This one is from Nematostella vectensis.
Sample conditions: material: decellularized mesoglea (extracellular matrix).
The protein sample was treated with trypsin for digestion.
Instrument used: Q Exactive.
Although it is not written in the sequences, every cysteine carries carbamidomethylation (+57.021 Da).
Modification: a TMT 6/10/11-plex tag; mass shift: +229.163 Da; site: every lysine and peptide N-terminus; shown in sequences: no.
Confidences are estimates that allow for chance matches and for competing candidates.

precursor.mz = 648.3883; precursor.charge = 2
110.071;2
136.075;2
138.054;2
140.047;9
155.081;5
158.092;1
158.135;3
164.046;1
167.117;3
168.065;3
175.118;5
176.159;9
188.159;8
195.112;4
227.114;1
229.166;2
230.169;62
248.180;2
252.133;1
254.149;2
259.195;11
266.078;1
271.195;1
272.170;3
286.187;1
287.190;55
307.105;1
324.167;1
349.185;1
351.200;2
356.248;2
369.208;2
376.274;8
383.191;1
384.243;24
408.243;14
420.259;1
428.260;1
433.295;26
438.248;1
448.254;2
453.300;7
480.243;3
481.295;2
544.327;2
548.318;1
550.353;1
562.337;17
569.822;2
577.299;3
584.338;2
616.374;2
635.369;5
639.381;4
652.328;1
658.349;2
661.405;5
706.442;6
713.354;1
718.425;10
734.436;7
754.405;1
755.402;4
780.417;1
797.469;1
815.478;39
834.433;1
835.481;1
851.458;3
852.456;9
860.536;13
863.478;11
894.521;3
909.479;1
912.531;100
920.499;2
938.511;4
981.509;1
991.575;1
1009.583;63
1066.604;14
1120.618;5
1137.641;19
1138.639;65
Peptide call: GPPPGVEGK 99%
Modifications: only the fixed ones | Formula: C53[13C]8H100N12[15N]2O16 | Theoretical neutral mass: 1294.7651 Da | Precursor mass error: -2.3 ppm | Cleavages seen: 8 of 8 | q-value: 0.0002 | Protein match: Plectin/eS10 N-terminal domain-containing protein (NEMVEDRAFT_v1g239161, A7RLM9) | Species: Nematostella vectensis
Fragment annotation: 376.274 y_1 | 433.295 y_2 | 562.337 y_3 | 661.405 y_4 | 718.425 y_5 | 815.478 y_6 | 408.243 y_6^2+ | 912.531 y_7 | 1009.583 y_8 | 287.190 b_1 | 384.243 b_2 | 481.295 b_3 | 635.369 b_5 | 734.436 b_6 | 863.478 b_7 | 920.499 b_8 | 544.327 y_3-18 | 351.200 y_5-17^2+ | 797.469 y_6-18 | 894.521 y_7-18 | 448.254 y_7-17^2+ | 991.575 y_8-18 | 259.195 a_1 | 356.248 a_2 | 453.300 a_3 | 706.442 a_6 | 835.481 a_7 | 639.381 precursor-18^2+ | 155.081 PG internal | 167.117 PP-28 internal | 195.112 PP internal | 252.133 PPG internal | 254.149 PGV internal | 349.185 PPPG internal | 383.191 PGVE internal | 480.243 PPGVE internal | 577.299 PPPGVE internal | 230.169 tag ion